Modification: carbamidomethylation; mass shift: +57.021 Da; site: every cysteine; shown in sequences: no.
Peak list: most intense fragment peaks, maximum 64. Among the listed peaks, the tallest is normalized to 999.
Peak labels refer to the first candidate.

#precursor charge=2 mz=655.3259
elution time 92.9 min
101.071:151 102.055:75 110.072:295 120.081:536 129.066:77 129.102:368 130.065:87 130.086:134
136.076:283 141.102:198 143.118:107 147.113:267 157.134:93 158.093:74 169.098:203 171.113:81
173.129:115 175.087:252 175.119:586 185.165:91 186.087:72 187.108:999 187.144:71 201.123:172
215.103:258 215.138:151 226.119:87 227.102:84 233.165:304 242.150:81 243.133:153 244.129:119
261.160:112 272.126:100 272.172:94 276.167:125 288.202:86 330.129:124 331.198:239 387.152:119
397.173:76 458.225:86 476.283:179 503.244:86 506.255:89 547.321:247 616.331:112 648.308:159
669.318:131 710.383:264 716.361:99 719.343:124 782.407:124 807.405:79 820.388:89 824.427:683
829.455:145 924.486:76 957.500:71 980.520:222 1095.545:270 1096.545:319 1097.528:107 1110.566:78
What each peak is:
175.119,y1+ +R
276.167,y2+ +T
476.283,y4+ +SI
547.321,y5+ +A
710.383,y6+ +Y
824.427,y7+ +N
980.520,y9+ +GV
1095.545,y10+ +D
215.103,b2+ +N[Deamidated]V
330.129,b3+ +D
387.152,b4+ +G
158.093,y1-NH3+
807.405,y7-NH3+
187.108,a2+
272.126,internal-VDG
136.076,imm(Y)
1096.545,y10+ M+1
Hits:
#1 N[Deamidated]VDGVNYASITR: firm, 99%
Modifications: deamidation on N1 | Elemental formula: C55H88N16O21 | Precursor mass error: +4.8 ppm | Explained intensity: 43% | Bond coverage: 9 of 11 | Precursor neutral mass: 1308.637 Da

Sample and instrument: In terms of species, the sample is from Homo sapiens. The sample: method: Q Exactive, LC-MS/MS. Digestion was done with trypsin. MS2 fragmentation method: HCD.